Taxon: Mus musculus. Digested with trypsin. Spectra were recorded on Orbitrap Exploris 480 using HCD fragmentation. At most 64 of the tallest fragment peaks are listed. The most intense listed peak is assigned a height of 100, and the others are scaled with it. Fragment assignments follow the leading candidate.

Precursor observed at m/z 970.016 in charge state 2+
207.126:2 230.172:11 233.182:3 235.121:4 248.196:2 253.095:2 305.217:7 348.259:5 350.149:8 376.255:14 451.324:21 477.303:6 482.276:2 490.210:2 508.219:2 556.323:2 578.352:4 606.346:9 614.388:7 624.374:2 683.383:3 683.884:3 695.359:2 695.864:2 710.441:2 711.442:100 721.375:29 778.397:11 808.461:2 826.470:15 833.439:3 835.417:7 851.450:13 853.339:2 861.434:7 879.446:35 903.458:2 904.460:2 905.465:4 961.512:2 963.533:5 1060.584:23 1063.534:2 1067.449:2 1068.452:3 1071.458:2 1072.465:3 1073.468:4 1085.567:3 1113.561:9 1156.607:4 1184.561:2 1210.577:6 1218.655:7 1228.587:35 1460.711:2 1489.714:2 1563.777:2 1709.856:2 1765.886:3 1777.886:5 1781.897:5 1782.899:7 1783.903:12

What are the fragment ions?
y1 at 451.324, y2 at 614.388, y3 at 711.442, y4 at 826.470, y5 at 963.533, y6 at 1060.584, y8 at 1218.655, y11 at 1563.777, b1 at 376.255, b2 at 477.303, b3 at 606.346, b4 at 721.375, b5 at 778.397, b6 at 879.446, b8 at 1113.561, b9 at 1228.587, y4-H2O at 808.461, b6-H2O at 861.434, b9-H2O at 1210.577, a1 at 348.259, a3 at 578.352, a6 at 851.450, a8 at 1085.567, int. PH-CO at 207.126, int. PH at 235.121, int. HD at 253.095, int. PHD at 350.149, tag ion at 305.217

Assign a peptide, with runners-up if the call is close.
[+304.2071]-ATEDGTPHDPYK[+304.2071]
Reliability: confident
Not ruled out: -

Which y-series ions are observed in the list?
y1, y2, y3, y4, y5, y6, y8 and y11.

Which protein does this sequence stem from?
Oxysterol-binding protein 1 (Osbp, Q3B7Z2), residues 755 to 766.

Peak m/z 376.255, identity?
At m/z 376.255 the ion is b1, which denotes the first residue (A), charge 1+.

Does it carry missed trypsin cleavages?
There are none.